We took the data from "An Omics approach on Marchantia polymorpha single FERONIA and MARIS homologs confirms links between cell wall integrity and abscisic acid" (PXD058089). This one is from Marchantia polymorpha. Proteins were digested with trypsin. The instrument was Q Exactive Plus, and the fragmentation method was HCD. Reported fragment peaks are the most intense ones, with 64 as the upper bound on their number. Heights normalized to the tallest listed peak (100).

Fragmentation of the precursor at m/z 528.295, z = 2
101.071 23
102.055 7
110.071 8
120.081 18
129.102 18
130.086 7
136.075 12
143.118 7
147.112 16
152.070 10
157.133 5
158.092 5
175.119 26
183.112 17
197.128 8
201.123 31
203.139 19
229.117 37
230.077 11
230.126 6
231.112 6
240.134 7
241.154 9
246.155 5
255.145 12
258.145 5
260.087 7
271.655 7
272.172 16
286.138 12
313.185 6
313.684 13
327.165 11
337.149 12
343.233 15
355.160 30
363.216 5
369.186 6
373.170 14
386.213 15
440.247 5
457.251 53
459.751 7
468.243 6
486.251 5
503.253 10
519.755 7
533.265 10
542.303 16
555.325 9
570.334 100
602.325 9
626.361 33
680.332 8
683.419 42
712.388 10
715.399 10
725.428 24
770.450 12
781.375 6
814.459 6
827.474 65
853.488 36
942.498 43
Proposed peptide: LDGSILANPR, probability 99%
PTMs: none
Formula: C45H78N14O15
Calculated monoisotopic mass: 1054.5771 Da
Cleavages seen: 9 of 9
Observed mass: 1054.575 Da
Order taken from the database: none
Marked peaks: 158.09 = y1-NH3, 175.12 = y1, 201.12 = a2, 229.12 = b2, 255.15 = y2-NH3, 258.15 = a3, 260.09 = internal DGS, 272.17 = y2, 286.14 = b3, 355.16 = b4-H2O, 369.19 = y3-NH3, 373.17 = b4, 386.21 = y3, 457.25 = y4, 468.24 = b5-H2O, 486.25 = b5, 570.33 = y5, 683.42 = y6, 770.45 = y7, 827.47 = y8, 942.50 = y9